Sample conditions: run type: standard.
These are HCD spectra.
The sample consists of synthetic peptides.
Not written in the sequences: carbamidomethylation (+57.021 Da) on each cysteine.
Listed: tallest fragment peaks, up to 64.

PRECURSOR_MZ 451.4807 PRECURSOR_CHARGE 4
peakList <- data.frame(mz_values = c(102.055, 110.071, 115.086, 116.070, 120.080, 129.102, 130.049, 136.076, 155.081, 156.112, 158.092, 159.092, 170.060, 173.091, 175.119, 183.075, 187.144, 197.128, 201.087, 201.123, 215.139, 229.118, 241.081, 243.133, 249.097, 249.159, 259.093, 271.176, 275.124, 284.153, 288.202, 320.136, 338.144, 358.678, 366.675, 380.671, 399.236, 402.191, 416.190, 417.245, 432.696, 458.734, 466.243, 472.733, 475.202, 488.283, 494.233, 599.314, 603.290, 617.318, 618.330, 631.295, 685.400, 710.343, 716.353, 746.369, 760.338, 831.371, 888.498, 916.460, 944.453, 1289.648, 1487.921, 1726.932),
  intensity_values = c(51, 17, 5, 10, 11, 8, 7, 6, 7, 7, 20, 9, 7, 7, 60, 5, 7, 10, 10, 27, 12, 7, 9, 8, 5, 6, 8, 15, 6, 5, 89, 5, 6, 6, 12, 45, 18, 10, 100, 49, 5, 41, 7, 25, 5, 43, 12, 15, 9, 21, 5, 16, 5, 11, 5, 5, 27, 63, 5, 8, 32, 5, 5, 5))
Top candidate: DLQHHEAIIEEAEIR (prob. 0.99)
Mods: none | Formula: C77H123N23O27 | Explained intensity: 78% | Order not shown by the fragments: D1-L2, Q3-H4
Peak assignments: 102.055 = imm. E, 110.071 = imm. H, 158.092 = y1-NH3, 173.091 = int. EA-CO, 175.119 = y1, 183.075 = int. EA-H2O, 201.087 = int. EA, 201.123 = a2, 215.139 = int. IE-CO, 229.118 = b2, 241.081 = int. EE-H2O, 243.133 = int. IE, 259.093 = int. EE, 271.176 = y2-NH3, 275.124 = int. HH, 288.202 = y2, 320.136 = int. HEA-H2O, 338.144 = int. HEA, 380.671 = b6 2+, 399.236 = y3-H2O, 416.190 = b7 2+, 417.245 = y3, 466.243 = a4, 472.733 = b8 2+, 475.202 = int. HHEA, 488.283 = y4, 494.233 = b4, 599.314 = y5-H2O, 617.318 = y5, 631.295 = b5, 746.369 = y6, 760.338 = b6, 831.371 = b7, 916.460 = a8, 944.453 = b8